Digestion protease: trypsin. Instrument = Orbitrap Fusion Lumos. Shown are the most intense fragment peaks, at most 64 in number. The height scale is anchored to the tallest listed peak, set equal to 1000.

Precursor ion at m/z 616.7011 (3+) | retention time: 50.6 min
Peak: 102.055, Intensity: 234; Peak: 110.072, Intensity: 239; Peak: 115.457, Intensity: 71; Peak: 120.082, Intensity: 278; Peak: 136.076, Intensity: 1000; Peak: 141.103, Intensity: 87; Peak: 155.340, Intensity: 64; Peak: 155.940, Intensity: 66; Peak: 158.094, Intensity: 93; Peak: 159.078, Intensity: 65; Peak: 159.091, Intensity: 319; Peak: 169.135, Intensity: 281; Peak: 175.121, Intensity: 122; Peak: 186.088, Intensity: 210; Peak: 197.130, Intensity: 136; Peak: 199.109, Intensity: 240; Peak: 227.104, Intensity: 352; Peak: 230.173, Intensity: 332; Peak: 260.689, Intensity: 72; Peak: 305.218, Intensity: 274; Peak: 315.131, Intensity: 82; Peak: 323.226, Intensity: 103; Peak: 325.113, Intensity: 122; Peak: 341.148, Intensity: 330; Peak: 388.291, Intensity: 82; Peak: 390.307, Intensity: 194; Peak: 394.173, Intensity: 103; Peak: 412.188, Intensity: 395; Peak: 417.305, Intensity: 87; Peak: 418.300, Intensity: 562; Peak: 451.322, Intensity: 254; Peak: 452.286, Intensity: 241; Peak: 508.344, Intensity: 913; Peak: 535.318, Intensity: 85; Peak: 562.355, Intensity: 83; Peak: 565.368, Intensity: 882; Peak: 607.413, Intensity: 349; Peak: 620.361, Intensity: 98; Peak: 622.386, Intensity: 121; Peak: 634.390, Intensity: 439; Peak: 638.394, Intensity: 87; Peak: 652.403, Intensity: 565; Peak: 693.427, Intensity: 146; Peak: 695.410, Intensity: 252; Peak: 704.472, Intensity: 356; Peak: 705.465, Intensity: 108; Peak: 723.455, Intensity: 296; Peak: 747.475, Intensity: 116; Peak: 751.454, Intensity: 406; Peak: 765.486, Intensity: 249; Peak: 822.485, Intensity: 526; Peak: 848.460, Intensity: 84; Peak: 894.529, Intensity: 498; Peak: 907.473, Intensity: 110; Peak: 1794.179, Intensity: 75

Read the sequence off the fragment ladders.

The neutral mass of the precursor (m/z 616.7011, 3+) is 1847.081 Da.

In the y series, reading runs from the C-terminus and begins at water plus a proton (19.018):
y1 451.322: +432.304 = K(+304.21)
y2 508.344: +57.022 = G
y3 607.413: +99.069 = V
y4 704.472: +97.059 = P
What is left from the last y ion to MH+: 1143.62 = a gap (residues unknown)

b ions: N-terminus first, starting mass one proton (1.007):
b1 452.286: +451.279 = F with the terminal +304.21
b2 565.368: +113.082 = L/I
b3 652.403: +87.035 = S
b4 765.486: +113.083 = L/I
b5 894.529: +129.043 = E

b 894.529 plus y 704.472 differs from the neutral mass plus two protons by 250.10 = a gap that fits S + Y (order open)

From these steps alone: [+304.2071]-FLSLE<250.10>PVGK[+304.2071]. Any L could be I.

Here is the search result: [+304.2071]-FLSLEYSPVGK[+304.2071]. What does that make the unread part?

- YS: calculated 250.095, observed 250.10
The whole peptide comes to 1847.069 Da, against 1847.081 measured.

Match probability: 99%
Fragment matches: {"imm(Y)": 136.076, "y(2)": 508.344, "b(2)": 565.368, "b(3)": 652.403, "b(5)": 894.529, "b(3)-H2O": 634.390, "y(4)": 704.472, "y(3)": 607.413, "internal PV-CO": 169.135, "imm(F)": 120.082, "whole tag": 305.218, "y(1)": 451.322, "b(4)": 765.486, "b(1)": 452.286, "imm(E)": 102.055, "internal PV": 197.130, "b(4)-H2O": 747.475}